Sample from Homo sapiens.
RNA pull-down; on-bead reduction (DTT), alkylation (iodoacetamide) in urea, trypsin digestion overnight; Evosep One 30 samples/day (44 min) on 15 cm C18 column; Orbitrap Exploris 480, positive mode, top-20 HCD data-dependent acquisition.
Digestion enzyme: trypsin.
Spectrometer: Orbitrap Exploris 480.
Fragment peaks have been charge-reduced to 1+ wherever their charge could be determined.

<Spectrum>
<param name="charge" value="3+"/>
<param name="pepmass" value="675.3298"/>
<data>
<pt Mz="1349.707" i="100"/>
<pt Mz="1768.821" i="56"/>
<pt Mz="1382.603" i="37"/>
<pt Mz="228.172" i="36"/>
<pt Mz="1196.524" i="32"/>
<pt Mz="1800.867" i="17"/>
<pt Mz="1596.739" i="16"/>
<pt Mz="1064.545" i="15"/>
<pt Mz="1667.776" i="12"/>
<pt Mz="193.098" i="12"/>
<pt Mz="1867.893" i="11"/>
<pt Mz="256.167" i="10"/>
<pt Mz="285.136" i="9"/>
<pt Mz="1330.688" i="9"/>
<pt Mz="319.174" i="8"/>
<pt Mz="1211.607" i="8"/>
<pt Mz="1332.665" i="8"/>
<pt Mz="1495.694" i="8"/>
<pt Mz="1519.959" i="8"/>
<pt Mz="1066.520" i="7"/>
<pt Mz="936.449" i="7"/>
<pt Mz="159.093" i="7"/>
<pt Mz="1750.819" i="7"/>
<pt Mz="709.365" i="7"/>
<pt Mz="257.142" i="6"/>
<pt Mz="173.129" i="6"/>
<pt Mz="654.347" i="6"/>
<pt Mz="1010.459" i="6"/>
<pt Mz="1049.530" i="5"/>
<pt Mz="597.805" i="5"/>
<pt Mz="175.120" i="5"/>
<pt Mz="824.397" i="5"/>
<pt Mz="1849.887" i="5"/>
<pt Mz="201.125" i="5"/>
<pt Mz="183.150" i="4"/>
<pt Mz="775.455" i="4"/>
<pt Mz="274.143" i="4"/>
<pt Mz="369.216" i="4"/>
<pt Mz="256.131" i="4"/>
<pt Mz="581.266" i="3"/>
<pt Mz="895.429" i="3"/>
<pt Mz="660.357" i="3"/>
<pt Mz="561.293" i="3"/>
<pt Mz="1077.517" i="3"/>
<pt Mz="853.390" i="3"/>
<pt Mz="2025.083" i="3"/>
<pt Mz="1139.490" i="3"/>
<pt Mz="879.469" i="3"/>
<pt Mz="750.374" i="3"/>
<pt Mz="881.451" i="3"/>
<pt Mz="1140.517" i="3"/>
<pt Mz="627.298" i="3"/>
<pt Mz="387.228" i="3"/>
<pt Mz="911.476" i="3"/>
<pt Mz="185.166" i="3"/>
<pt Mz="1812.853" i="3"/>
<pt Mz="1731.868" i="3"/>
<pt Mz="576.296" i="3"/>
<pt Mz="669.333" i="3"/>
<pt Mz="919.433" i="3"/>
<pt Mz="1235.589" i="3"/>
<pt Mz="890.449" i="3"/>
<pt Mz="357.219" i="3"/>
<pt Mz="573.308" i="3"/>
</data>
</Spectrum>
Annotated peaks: 175.120: y1, 319.174: y3, 581.266: y5, 709.365: y6, 824.397: y7, 895.429: y8, 1010.459: y9, 1196.524: y11, 1382.603: y12, 1495.694: y13, 1596.739: y14, 1667.776: y15, 1768.821: y16, 1867.893: y17, 256.167: b2, 357.219: b3, 1849.887: b17, 1750.819: y16-H2O, 228.172: a2, 669.333: precursor-H2O+++, 173.129: int VT-CO, 201.125: int VT, 256.131: int TAT-H2O, 274.143: int TAT, 387.228: int TATL, 159.093: immonium W
Sequences that fit:
* (+57.02)-VVTATLWGEDADKFDGSR, 85%
Modified residues: carbamidomethylation on the N-terminus | Calculated monoisotopic mass: 2022.9647 Da | Mass error: +1.4 ppm | Matched intensity: 51% | Bonds covered: 14 of 17 | Protein's organism: Homo sapiens